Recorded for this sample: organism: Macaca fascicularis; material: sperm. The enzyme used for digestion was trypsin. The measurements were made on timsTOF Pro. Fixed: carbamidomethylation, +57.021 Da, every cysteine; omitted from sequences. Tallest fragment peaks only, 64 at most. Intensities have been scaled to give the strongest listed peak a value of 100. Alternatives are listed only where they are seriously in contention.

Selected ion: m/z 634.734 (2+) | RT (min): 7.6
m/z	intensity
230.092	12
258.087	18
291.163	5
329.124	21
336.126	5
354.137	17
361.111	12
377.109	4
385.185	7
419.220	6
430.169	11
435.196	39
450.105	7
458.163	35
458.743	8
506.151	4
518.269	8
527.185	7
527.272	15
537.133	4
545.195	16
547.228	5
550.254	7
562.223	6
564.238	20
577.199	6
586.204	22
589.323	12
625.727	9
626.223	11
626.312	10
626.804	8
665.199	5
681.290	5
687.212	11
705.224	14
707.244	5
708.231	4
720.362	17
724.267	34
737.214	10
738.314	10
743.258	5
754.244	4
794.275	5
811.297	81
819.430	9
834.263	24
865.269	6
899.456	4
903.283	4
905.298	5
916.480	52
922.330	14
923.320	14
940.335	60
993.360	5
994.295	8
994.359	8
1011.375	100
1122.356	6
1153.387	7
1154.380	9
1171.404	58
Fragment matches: 435.196 y3 +CQK, 564.238 y4 +E, 724.267 y5 +C, 811.297 y6 +S, 940.335 y7 +E, 1011.375 y8 +A, 1171.404 y9 +C, 586.204 y9(2+), 258.087 b2 +PC, 329.124 b3 +A, 458.163 b4 +E, 545.195 b5 +S, 705.224 b6 +C, 834.263 b7 +E, 994.295 b8 +C, 1122.356 b9 +Q, 707.244 y5-NH3, 794.275 y6-NH3, 922.330 y7-H2O, 923.320 y7-NH3, 993.360 y8-H2O, 1153.387 y9-H2O, 1154.380 y9-NH3, 577.199 y9-H2O(2+), 527.185 b5-H2O, 687.212 b6-H2O, 230.092 a2, 430.169 a4, 625.727 precursor-H2O(2+), 626.223 precursor-NH3(2+), 361.111 internal CAE, 377.109 internal ESC, 450.105 internal CEC, 506.151 internal ESCE, 537.133 internal SCEC
Match: PCAESCECQK (firm)
Chemical formula: C47H77N15O20S3; Calculated mass: 1267.4631 Da; Matched intensity: 73%; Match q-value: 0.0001; Measured neutral mass: 1267.453 Da; Order taken from the database: none